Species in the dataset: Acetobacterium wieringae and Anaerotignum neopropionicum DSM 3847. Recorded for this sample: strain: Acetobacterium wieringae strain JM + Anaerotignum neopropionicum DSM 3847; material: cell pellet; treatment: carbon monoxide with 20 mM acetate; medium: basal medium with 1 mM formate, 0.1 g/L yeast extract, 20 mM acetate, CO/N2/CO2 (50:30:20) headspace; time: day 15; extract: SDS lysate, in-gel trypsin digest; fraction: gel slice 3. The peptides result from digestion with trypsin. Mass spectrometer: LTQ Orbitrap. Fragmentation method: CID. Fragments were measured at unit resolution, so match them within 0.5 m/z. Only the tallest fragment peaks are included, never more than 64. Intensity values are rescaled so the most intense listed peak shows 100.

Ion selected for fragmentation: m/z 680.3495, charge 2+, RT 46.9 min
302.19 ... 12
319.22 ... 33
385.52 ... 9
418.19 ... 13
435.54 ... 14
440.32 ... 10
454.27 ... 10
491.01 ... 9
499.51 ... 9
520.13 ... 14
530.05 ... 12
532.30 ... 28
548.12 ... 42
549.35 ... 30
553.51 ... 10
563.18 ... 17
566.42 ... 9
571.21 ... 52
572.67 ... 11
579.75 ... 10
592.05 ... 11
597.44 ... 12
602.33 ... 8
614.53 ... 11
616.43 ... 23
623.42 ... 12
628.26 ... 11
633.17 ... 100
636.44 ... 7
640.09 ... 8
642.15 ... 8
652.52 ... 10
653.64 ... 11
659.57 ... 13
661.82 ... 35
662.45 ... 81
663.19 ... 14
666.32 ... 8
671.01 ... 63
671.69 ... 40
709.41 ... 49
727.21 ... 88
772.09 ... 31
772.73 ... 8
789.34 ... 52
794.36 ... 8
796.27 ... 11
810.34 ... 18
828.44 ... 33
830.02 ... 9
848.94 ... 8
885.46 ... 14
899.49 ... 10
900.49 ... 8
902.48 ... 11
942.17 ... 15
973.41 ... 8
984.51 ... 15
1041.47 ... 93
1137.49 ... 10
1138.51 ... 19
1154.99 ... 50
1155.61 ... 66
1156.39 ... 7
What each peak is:
y5 633.17
b11 1041.47
b8 727.21
b12 1155.61
parent-H2O++ 671.01
b6 571.21
y7 789.34
b8-H2O 709.41
y2 319.22
b9 828.44
y4 532.30
b12-NH3 1138.51
b9-H2O 810.34
y8-NH3 885.46
y3 418.19
b7 628.26
y8 902.48
b12-H2O 1137.49
y9 973.41
Assignment: DLGTALGVTNVNW, probability 0.99
Modified residues: none
Monoisotopic mass: 1358.6830 Da
Precursor error: +1.0 ppm
Bond coverage: 9 of 12
Neutral mass: 1358.684 Da
Order not shown by the fragments: D1-T4